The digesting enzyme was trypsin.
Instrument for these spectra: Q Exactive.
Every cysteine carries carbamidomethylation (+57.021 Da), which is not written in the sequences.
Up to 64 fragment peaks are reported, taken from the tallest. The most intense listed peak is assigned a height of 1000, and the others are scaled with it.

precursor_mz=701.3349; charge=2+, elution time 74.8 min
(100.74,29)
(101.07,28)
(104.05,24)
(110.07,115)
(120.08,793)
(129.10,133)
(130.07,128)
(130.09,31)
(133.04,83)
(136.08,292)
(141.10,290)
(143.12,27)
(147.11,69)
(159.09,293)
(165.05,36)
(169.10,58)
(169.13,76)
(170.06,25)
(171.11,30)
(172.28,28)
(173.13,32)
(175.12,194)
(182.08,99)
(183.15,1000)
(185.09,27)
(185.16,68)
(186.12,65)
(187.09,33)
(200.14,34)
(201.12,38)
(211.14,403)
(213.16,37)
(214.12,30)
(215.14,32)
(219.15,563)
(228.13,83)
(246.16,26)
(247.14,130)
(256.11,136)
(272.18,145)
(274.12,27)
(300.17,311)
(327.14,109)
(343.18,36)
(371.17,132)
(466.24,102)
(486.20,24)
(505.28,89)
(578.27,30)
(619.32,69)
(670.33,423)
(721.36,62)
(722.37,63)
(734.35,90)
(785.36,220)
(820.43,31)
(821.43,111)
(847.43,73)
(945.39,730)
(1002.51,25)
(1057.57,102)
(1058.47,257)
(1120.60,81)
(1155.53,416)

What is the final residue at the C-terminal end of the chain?
It is arginine (R).

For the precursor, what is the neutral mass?
1400.655 Da, i.e. (m/z − 1.00728) × 2.

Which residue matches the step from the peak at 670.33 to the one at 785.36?
The observed gap, 115.03, agrees with the residue mass of aspartate (D), 115.03.

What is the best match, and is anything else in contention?
FVPLCDGFGAYR
Confidence: very high

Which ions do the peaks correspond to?
120.08,imm. F
133.04,imm. C(cam)
136.08,imm. Y
175.12,y1+
183.15,internal PL-CO
211.14,internal PL
219.15,a2+
247.14,b2+
371.17,internal PLC
466.24,y4+
486.20,internal PLCD
578.27,y10++
670.33,y6+
785.36,y7+
945.39,y8+
1058.47,y9+
1155.53,y10+
Likely co-fragmented peptide: WSAPLIDNPNFK, charge 2, m/z 701.36; its peaks: y1+ 147.11, b2+ 274.12, y4+ 505.28, y5+ 619.32, y6+ 734.35, y7+ 847.43, y9+ 1057.57